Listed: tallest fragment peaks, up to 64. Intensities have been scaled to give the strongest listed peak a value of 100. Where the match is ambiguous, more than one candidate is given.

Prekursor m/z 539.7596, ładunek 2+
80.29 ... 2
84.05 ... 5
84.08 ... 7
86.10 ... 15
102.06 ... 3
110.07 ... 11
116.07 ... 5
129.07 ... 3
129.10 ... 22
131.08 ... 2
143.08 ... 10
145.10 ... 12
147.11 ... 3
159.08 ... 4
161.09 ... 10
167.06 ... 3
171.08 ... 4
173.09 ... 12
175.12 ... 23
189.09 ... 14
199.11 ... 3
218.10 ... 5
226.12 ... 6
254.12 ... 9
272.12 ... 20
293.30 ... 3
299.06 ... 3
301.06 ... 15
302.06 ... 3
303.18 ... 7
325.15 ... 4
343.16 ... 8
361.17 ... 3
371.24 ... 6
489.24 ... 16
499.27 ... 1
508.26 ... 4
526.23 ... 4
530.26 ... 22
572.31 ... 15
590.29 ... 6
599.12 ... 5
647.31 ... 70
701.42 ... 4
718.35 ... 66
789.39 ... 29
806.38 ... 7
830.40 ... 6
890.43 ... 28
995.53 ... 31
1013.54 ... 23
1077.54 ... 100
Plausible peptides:
1) STTAAGTGEQR (confidence 0.99)
Modified residues: none
Molecular formula: C41H71N15O19
Calculated monoisotopic mass: 1077.5051 Da
Error: -0.4 ppm
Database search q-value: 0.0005
Precursor neutral mass: 1077.505 Da
Identified fragments:
175.12	y1
303.18	y2
489.24	y4
718.35	y7
789.39	y8
890.43	y9
189.09	b2
361.17	b4
590.29	b7
647.31	b8
171.08	b2-18
272.12	b3-18
343.16	b4-18
161.09	a2
129.07	AG internal
131.08	GT-28 internal
143.08	AA internal
145.10	TA-28 internal
159.08	GT internal
173.09	TA internal
84.05	imm(E-18)
102.06	imm(E)

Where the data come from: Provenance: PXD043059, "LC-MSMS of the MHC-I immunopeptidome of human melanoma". Sample species: Homo sapiens. Experimental condition: extract: MHC class I immunoprecipitated peptides. The experiment did not involve protease digestion of the sample. Instrument: orbitrap.